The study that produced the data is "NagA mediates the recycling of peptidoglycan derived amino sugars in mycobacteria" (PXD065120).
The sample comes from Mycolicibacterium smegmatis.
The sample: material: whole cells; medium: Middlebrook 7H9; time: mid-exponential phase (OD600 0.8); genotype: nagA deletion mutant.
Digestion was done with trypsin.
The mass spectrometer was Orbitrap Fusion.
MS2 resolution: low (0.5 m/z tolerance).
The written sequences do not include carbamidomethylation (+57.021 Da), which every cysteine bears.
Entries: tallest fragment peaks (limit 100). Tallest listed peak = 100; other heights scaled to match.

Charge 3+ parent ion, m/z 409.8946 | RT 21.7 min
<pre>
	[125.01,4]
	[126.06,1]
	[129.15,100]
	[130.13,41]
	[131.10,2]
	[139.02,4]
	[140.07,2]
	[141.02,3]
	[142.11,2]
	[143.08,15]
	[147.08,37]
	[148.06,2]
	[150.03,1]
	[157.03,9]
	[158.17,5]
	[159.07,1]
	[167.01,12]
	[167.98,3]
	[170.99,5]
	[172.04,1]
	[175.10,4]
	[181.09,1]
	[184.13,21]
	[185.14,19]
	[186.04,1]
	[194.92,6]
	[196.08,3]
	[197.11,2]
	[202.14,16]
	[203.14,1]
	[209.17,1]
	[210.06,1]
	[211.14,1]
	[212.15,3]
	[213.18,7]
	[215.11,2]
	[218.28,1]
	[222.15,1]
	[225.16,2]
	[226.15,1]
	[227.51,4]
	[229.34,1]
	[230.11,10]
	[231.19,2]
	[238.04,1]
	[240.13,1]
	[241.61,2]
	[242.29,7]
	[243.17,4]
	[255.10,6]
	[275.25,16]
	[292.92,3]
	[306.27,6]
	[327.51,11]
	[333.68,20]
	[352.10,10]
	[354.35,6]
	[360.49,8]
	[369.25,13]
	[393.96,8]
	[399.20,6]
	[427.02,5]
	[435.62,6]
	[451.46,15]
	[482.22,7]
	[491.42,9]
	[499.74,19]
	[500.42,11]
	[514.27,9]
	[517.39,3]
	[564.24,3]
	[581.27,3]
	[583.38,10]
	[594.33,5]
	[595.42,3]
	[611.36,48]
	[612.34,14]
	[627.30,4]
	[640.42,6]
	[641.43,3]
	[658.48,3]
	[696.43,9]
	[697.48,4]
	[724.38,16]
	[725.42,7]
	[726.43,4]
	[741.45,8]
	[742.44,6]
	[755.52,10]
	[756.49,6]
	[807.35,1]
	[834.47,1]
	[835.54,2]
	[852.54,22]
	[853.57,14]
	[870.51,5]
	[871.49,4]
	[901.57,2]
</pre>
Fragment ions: y(1)-H2O = 129.15, y(1) = 147.08, y(8)+++ = 333.68, y(8)++ = 499.74, a(2) = 202.14, y(2) = 275.25, y(7)++ = 451.46, b(2) = 230.11, y(6)++ = 393.96, b(2)-H2O = 212.15, y(4) = 517.39
What it could be:
- NDPDRLEIKK: 0.99
Modifications: none
Formula: C52H90N16O18
Calculated mass: 1226.6619 Da
Precursor mass error: +0.1 ppm
Intensity explained: 31%
Backbone bonds with an ion: 6 of 9
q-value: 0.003
Protein match: Large ribosomal subunit protein bL33A (rpmG1, A0QS39)
Organism: Mycolicibacterium smegmatis
Measured neutral mass: 1226.662 Da
Order not shown by the fragments: N1-D2, R5-L6, E7-I8